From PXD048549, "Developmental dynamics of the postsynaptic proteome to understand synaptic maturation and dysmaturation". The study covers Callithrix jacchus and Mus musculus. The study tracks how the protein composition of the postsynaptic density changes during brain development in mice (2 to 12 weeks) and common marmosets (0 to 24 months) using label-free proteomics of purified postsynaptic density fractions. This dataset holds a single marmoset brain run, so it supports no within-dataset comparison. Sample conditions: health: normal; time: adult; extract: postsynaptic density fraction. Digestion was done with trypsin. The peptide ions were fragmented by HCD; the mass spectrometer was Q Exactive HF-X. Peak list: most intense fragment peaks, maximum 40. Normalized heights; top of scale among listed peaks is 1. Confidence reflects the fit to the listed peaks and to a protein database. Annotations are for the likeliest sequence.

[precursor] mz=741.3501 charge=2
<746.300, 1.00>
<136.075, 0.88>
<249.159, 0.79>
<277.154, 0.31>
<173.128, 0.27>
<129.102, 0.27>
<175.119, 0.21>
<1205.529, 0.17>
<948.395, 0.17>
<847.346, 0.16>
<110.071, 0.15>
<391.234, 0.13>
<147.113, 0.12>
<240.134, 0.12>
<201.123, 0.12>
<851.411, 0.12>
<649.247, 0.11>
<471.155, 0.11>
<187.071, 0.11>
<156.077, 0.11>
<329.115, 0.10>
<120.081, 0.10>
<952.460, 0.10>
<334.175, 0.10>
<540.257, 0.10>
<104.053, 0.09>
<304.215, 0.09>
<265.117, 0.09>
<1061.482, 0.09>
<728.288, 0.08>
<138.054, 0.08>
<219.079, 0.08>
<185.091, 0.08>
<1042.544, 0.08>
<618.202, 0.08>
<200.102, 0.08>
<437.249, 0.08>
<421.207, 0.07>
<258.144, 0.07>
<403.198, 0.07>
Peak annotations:
147.11 → y1
649.25 → y5
746.30 → y6
847.35 → y7
948.40 → y8
1061.48 → y9
1205.53 → y11
277.15 → b2
334.18 → b3
421.21 → b4
129.10 → y1-18
258.14 → y2-18
728.29 → y6-18
403.20 → b4-18
249.16 → a2
173.13 → int(SL-28)
201.12 → int(SL)
471.16 → int(PPC(+58.01)D)
136.08 → Y immonium
Best match: YLGSLTTPPC(+58.01)DEK
Assignment confidence: good
Molecular formula: C64H100N14O24S | Error: +6.8 ppm | Cleavages seen: 8 of 12 | Protein match: Carbonic anhydrase (CA4, F7ADG4) | Location: 222-234 | Measured neutral mass: 1480.686 Da | Stretches of unproven order: Y1-L2, P9-E12